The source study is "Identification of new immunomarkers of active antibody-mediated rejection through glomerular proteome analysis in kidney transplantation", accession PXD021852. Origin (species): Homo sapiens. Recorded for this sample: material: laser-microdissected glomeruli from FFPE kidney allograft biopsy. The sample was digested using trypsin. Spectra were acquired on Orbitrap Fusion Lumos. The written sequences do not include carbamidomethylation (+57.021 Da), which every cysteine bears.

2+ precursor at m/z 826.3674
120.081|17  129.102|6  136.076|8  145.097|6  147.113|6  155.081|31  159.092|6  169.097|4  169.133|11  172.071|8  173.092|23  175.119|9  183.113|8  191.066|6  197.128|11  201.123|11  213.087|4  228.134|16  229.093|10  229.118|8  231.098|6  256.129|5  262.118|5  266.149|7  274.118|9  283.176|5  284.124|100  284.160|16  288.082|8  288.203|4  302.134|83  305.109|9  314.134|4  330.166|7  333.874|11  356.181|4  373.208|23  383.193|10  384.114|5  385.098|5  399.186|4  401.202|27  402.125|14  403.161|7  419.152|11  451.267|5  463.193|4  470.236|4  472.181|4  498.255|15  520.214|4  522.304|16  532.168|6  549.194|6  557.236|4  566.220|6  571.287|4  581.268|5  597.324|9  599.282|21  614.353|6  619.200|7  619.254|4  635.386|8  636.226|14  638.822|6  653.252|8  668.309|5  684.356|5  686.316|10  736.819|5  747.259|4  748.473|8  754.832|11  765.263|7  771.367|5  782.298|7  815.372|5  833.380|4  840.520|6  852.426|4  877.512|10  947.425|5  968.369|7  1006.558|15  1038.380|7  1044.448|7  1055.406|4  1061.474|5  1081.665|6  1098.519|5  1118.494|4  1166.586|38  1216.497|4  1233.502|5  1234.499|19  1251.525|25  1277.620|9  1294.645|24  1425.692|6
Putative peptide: ATEVPVSWESFNNGD (secure)
Mods: none
Theoretical neutral mass: 1650.7162 Da
Precursor mass error: +2.5 ppm
Explained intensity: 64%
Backbone bonds with an ion: 12 of 14
Observed mass: 1650.720 Da
Termini: one end was not made by the enzyme
Ions assigned:
b3-H2O 284.124
b3 302.134
b2-H2O 155.081
b4 401.202
y11 1251.525
a4 373.208
b2 173.092
int(PVSWE) 599.282
y11-NH3 1234.499
imm(F) 120.081
int(PVS) 284.160
b5 498.255
y4-NH3 402.125
y6-NH3 636.226
y4 419.152
int(VP-CO) 169.133
int(VP) 197.128
int(EV-CO) 201.123
int(PVSWES) 686.316
b4-H2O 383.193
int(NN) 229.093
b6 597.324
y3 305.109
int(SW) 274.118
y6 653.252
int(EV) 229.118
y3-NH3 288.082
int(NG) 172.071
int(TEV) 330.166
y7-NH3 765.263
y7 782.298
y9-NH3 1038.380
y8 968.369
int(PVS-H2O) 266.149
int(SWE) 403.161
y5-NH3 549.194
y5 566.220
y2 191.066
a2 145.097
imm(W) 159.092
int(TE) 231.098
int(FN) 262.118
b7 684.356
int(SFNN) 463.193
int(TE-H2O) 213.087
int(PVSW) 470.236
y9 1055.406
b8-H2O 852.426